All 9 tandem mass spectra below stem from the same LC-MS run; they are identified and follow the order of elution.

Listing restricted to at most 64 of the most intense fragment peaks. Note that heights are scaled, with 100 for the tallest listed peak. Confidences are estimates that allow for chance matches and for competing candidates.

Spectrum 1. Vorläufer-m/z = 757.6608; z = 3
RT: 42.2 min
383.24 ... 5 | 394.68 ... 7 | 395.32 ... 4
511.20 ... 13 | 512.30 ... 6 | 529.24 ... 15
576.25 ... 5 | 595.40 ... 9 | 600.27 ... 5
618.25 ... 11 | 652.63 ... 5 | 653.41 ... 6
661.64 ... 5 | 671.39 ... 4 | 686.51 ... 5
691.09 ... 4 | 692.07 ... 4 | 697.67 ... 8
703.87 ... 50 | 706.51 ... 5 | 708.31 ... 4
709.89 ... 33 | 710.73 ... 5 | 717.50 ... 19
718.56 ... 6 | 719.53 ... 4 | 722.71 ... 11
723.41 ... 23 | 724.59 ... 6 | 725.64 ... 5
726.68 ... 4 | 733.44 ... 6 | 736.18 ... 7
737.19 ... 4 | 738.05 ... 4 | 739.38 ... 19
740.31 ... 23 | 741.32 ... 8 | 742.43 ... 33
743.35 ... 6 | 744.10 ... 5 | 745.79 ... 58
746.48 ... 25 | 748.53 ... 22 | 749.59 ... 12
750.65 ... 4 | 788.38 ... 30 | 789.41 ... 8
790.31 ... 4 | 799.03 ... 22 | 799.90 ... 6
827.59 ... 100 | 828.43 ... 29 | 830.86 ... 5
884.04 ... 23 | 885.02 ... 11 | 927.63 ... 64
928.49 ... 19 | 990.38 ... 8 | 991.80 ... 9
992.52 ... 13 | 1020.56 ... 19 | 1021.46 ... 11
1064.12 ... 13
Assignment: GSSGESLGYEDAKSDPDGQSER - 99%
Theoretical neutral mass: 2269.9571 Da; Mass error: +1.5 ppm; Bonds covered: 12 of 21; Measured neutral mass: 2269.961 Da
Fragment matches: 827.59 -> y15++; 927.63 -> y17++; 709.89 -> y20+++; 742.43 -> b15++; 788.38 -> y7; 884.04 -> y16++; 799.03 -> y14++; 717.50 -> y13++; 1020.56 -> y19++; 1064.12 -> y20++; 618.25 -> b7; 991.80 -> y18++; 595.40 -> y11++; 990.38 -> y9; 789.41 -> y7 iso1; 600.27 -> b7-H2O; 576.25 -> y5

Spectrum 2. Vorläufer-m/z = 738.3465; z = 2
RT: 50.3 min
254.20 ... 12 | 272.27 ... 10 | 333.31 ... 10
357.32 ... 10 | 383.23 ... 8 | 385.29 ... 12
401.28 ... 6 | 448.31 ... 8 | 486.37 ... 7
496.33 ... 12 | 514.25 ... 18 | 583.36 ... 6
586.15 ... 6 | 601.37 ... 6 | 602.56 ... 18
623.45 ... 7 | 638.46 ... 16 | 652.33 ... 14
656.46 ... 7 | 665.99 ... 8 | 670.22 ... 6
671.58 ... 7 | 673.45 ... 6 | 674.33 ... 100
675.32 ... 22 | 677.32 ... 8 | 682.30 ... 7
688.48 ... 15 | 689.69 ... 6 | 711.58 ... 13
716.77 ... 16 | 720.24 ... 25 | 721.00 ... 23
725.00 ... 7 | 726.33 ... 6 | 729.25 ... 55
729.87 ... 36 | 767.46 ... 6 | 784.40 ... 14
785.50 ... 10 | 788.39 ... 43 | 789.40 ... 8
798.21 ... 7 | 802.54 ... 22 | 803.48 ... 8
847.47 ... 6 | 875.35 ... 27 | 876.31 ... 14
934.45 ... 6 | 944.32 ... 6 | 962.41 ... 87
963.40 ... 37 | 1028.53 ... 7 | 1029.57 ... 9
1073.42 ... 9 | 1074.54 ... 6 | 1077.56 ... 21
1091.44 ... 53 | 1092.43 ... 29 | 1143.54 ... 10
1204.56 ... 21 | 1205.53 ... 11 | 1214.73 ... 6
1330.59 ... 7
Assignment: LSALESSNPEDADK - 99%
Theoretical neutral mass: 1474.6787 Da; Mass error: -0.2 ppm; Bonds covered: 10 of 13; From protein: Coronin (A0A8W8KCS6); Protein positions: 492-505; Measured neutral mass: 1474.678 Da
Fragment matches: 674.33 -> y6; 962.41 -> y9; 729.25 -> prec-H2O++; 1091.44 -> y10; 788.39 -> y7; 963.40 -> y9 iso1; 1092.43 -> y10 iso1; 875.35 -> y8; 675.32 -> y6 iso1; 802.54 -> b8; 1204.56 -> y11; 514.25 -> b5; 638.46 -> y12++; 688.48 -> b7; 876.31 -> y8 iso1; 784.40 -> b8-H2O; 254.20 -> b3-H2O; 385.29 -> b4; 496.33 -> b5-H2O; 1205.53 -> y11 iso1; 1143.54 -> b11; 357.32 -> a4; 272.27 -> b3; 333.31 -> y3; 1073.42 -> y10-H2O; 789.40 -> y7 iso1; 448.31 -> y4; 803.48 -> b8 iso1; 1028.53 -> b10; 486.37 -> a5; 670.22 -> b7-H2O; 944.32 -> y9-H2O; 601.37 -> b6; 583.36 -> b6-H2O; 1214.73 -> b12

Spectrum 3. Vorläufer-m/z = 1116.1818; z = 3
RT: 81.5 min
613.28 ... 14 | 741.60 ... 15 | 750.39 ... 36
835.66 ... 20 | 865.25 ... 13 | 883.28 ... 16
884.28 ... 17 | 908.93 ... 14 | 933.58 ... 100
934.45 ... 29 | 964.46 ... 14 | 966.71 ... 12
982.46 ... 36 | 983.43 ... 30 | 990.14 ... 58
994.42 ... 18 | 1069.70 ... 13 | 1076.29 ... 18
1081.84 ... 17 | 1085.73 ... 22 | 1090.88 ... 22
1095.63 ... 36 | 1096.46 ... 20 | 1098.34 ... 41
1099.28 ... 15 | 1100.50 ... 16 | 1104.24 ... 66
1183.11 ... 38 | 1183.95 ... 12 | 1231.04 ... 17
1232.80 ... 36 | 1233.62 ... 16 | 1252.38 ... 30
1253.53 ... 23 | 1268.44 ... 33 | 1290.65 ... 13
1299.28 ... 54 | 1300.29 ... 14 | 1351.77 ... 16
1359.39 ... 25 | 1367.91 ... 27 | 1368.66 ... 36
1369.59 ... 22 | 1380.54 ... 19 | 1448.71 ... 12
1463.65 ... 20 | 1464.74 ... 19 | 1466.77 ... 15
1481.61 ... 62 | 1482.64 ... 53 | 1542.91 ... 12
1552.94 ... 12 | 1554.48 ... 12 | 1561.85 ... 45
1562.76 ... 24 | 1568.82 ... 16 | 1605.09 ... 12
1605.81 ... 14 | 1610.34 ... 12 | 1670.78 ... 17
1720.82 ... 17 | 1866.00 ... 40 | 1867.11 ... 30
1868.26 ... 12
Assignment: HSGDTDQAAVLASDIPVTSTKEEEDSGSTGVDK - 99%
Theoretical neutral mass: 3345.5332 Da; Mass error: -2.9 ppm; Bonds covered: 16 of 32; Measured neutral mass: 3345.524 Da
Fragment matches: 933.58 -> y18++ or b19++; 1481.61 -> y14; 990.14 -> y19++; 1299.28 -> b25++; 1482.64 -> y14 iso1; 1561.85 -> y31++; 1866.00 -> b19 or y18; 1183.11 -> y23++; 1095.63 -> b11; 1368.66 -> b14; 750.39 -> y8; 1232.80 -> y24++; 982.46 -> b10; 1268.44 -> y25++; 1252.38 -> y12; 1367.91 -> y27++; 1090.88 -> y21++; 1369.59 -> b14 iso1; 1096.46 -> b11 iso1; 835.66 -> y16++; 1463.65 -> y14-H2O or b15-H2O; 1380.54 -> y13; 994.42 -> y10; 883.28 -> b9; 1568.82 -> y15; 1466.77 -> y29-H2O++; 741.60 -> b15++ or y14++; 613.28 -> b6; 964.46 -> b10-H2O; 865.25 -> y9 or b9-H2O; 1552.94 -> y31-H2O++; 1605.09 -> y32++

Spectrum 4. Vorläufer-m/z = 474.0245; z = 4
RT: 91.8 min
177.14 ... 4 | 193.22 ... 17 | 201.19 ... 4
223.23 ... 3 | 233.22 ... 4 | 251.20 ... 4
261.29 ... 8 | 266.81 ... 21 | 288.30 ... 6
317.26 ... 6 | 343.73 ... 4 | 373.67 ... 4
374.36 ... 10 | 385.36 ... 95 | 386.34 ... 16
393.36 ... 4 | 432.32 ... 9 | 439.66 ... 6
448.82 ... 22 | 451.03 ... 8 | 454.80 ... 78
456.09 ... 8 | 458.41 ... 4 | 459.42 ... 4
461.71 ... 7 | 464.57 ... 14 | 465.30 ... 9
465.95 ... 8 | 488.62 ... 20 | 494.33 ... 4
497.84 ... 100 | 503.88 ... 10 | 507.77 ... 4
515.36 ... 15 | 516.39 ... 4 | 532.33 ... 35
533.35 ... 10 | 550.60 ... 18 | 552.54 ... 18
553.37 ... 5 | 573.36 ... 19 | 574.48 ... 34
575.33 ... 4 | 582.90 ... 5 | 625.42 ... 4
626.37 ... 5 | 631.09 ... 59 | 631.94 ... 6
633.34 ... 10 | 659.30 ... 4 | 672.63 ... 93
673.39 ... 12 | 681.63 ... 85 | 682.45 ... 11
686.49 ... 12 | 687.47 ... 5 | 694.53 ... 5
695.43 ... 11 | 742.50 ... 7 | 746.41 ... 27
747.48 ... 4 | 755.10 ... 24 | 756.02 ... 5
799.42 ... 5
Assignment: IIKPANHMIEITFPIR - 90%
Theoretical neutral mass: 1892.0706 Da; Mass error: -0.9 ppm; Bonds covered: 5 of 15; From protein: glutamate dehydrogenase [NAD(P)(+)] (CGI_10017227, K1QRQ2); Protein positions: 91-106; Measured neutral mass: 1892.069 Da
Fragment matches: 385.36 -> y3; 672.63 -> b12-H2O++; 681.63 -> b12++; 454.80 -> b12+++; 631.09 -> b11++; 532.33 -> y4; 574.48 -> b10++; 746.41 -> y6; 755.10 -> b13++; 266.81 -> y4++; 193.22 -> y3++; 386.34 -> y3 iso1; 515.36 -> y4-NH3; 633.34 -> y5; 503.88 -> b13+++; 533.35 -> y4 iso1; 288.30 -> y2; 747.48 -> y6 iso1; 516.39 -> y4-NH3 iso1

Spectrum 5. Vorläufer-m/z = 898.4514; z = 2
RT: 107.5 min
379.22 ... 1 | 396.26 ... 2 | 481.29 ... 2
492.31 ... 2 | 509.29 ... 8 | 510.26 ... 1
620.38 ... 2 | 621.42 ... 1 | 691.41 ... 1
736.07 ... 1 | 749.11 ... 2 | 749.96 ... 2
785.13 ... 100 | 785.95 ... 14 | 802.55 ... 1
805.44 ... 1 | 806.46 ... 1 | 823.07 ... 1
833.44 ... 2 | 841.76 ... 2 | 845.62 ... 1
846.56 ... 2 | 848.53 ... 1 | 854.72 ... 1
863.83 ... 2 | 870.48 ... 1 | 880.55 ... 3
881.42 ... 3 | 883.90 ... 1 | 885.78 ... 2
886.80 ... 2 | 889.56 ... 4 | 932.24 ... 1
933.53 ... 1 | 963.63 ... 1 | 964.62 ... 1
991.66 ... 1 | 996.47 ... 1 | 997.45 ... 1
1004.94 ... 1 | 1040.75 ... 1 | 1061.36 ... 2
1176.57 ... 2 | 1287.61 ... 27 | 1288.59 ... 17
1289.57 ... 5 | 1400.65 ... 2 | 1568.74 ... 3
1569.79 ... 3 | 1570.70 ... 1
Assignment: NLPALPEEVEEDAIEK - 99%
Theoretical neutral mass: 1794.8887 Da; Mass error: -0.3 ppm; Bonds covered: 3 of 15; Measured neutral mass: 1794.888 Da
Fragment matches: 785.13 -> y14++; 1287.61 -> y11; 1288.59 -> y11 iso1; 509.29 -> b5; 889.56 -> prec-H2O++; 1568.74 -> y14; 1569.79 -> y14 iso1; 841.76 -> y15++; 510.26 -> b5 iso1

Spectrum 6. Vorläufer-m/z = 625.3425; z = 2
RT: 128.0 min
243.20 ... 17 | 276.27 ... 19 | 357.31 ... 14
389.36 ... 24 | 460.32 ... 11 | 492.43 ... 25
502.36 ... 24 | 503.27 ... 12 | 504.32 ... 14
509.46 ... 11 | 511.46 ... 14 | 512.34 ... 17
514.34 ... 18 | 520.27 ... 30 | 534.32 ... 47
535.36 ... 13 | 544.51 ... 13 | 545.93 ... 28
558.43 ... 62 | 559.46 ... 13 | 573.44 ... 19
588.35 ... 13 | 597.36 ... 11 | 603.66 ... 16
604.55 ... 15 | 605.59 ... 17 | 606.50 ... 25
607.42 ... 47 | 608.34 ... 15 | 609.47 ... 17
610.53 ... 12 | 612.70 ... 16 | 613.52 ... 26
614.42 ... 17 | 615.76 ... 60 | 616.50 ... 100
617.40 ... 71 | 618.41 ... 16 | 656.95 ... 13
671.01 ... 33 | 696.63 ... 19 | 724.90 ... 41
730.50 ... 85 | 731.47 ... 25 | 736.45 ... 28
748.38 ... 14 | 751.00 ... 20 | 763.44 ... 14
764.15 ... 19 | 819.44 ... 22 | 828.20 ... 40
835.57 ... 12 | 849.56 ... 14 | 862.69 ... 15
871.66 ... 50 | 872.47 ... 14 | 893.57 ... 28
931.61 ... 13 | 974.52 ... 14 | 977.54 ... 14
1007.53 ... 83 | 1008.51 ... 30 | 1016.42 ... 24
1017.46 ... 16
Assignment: LENYLDLLTR - 99%
Theoretical neutral mass: 1248.6714 Da; Mass error: -0.8 ppm; Bonds covered: 7 of 9; Measured neutral mass: 1248.670 Da
Fragment matches: 616.50 -> prec-H2O++; 730.50 -> y6; 1007.53 -> y8; 617.40 -> y5; 1008.51 -> y8 iso1; 520.27 -> b4; 893.57 -> y7; 731.47 -> y6 iso1; 502.36 -> y4; 389.36 -> y3; 276.27 -> y2; 243.20 -> b2; 618.41 -> y5 iso1; 974.52 -> b8; 748.38 -> b6; 504.32 -> y8++

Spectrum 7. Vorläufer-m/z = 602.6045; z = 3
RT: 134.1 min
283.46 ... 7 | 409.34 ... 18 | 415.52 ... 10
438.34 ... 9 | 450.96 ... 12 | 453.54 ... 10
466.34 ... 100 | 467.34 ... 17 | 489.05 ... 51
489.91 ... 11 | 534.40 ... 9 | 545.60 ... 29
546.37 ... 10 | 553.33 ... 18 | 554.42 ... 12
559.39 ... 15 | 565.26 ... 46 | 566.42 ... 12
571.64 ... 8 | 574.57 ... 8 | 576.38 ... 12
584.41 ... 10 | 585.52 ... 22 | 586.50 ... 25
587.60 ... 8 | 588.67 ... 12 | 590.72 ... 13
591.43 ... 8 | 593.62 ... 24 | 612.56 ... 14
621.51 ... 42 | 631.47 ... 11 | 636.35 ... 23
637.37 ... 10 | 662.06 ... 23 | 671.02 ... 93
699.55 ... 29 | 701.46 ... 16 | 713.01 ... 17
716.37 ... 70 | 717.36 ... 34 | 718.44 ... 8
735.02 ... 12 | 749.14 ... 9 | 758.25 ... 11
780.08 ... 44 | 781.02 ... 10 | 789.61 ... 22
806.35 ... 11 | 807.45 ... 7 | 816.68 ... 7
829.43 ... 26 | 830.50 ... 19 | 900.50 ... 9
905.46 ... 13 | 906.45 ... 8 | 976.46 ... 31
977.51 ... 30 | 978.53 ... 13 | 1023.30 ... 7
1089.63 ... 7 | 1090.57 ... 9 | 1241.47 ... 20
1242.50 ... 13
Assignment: DLDDNTFSDFAVGAYR - 90%
Theoretical neutral mass: 1804.7904 Da; Mass error: +0.7 ppm; Bonds covered: 8 of 15; From protein: Uncharacterized protein (A0A8W8M7A8); Protein positions: 1384-1399; Measured neutral mass: 1804.792 Da
Fragment matches: 466.34 -> y4; 671.02 -> b12++; 565.26 -> y5; 621.51 -> b11++; 699.55 -> b13++; 636.35 -> y6; 789.61 -> y14++; 1241.47 -> b11; 409.34 -> y3; 467.34 -> y4 iso1; 1242.50 -> b11 iso1; 735.02 -> b14++; 566.42 -> y5 iso1; 637.37 -> y6 iso1; 283.46 -> y5++; 1023.30 -> b9; 816.68 -> b15++

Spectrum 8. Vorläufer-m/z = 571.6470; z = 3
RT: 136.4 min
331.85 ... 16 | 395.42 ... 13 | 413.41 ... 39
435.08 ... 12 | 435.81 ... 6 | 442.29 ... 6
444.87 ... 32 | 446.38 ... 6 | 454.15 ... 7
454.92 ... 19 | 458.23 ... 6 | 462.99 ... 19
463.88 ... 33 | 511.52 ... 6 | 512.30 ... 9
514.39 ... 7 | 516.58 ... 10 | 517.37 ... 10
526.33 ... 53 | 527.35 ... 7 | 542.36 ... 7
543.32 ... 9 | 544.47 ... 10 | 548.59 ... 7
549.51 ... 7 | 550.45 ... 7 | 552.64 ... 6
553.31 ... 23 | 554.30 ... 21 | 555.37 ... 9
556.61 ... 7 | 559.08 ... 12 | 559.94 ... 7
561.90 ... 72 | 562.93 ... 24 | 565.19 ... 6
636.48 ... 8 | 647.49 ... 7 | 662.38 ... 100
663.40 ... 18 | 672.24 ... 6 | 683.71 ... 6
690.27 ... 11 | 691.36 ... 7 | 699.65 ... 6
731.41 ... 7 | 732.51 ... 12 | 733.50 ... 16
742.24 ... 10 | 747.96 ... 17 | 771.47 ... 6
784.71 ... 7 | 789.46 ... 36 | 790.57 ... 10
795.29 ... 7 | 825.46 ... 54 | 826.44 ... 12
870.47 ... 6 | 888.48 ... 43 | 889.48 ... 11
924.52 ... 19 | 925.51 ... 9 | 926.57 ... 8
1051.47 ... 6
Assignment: SGPSLTFVVYPFAVTK - 99%
Theoretical neutral mass: 1711.9185 Da; Mass error: +0.4 ppm; Bonds covered: 7 of 15; Measured neutral mass: 1711.919 Da
Fragment matches: 662.38 -> y6; 825.46 -> y7; 526.33 -> b10++; 888.48 -> b9; 413.41 -> y7++; 789.46 -> b8; 444.87 -> b9++; 924.52 -> y8; 462.99 -> y8++; 663.40 -> y6 iso1; 331.85 -> y6++; 733.50 -> b14++; 395.42 -> b8++; 826.44 -> y7 iso1; 889.48 -> b9 iso1; 690.27 -> b7; 790.57 -> b8 iso1; 543.32 -> b6; 512.30 -> y9++; 925.51 -> y8 iso1; 636.48 -> y11++; 870.47 -> b9-H2O; 672.24 -> b7-H2O; 442.29 -> b5; 771.47 -> b8-H2O; 1051.47 -> b10; 435.81 -> b9-H2O++

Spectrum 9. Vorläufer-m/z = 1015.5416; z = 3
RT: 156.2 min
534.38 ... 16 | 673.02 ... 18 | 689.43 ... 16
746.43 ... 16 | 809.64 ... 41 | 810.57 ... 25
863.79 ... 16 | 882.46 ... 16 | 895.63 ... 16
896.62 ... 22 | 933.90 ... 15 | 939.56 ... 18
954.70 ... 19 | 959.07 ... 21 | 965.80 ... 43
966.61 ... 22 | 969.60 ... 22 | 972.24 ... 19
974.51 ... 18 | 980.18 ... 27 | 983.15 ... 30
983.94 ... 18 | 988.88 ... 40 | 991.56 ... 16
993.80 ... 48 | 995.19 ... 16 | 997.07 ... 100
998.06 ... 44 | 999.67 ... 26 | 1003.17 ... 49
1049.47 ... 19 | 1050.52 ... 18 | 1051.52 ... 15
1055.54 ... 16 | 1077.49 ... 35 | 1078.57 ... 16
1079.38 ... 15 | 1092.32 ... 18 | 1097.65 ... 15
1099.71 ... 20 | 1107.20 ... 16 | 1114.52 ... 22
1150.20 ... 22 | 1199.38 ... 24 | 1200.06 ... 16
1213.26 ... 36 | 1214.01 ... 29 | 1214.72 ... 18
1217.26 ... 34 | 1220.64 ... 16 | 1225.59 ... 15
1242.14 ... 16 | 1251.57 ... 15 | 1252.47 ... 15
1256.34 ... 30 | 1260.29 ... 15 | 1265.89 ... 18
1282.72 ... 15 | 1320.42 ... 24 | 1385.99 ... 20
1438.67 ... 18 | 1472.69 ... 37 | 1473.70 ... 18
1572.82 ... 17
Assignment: KVSLELGGNAPFIVFPSADVDAAVLGAMGAK - 90%
Theoretical neutral mass: 3043.6052 Da; Mass error: -0.7 ppm; Bonds covered: 10 of 30; Measured neutral mass: 3043.603 Da
Fragment matches: 1003.17 -> y11; 1472.69 -> y16; 1213.26 -> b12; 1217.26 -> y13; 1256.34 -> b25++; 1199.38 -> b24++ or y13-H2O; 1320.42 -> b27++; 1150.20 -> b23++; 1114.52 -> b22++; 1385.99 -> b28++; 972.24 -> b19++; 1049.47 -> b11-NH3; 1473.70 -> y16 iso1; 1572.82 -> b15; 746.43 -> y8

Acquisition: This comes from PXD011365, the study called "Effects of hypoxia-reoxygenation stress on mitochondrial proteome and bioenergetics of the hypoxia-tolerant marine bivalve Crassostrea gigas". Sample organism: Magallana gigas. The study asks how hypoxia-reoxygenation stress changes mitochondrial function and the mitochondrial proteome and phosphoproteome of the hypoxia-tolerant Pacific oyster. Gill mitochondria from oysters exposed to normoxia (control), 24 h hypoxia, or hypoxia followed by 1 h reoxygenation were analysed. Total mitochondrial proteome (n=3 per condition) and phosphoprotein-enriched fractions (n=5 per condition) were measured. The sample: material: gill mitochondria; extract: phosphoprotein-enriched mitochondrial proteins. The proteins had been digested by trypsin. Method used for fragmentation: CID. Low-resolution MS/MS; allow 0.5 m/z on fragment masses.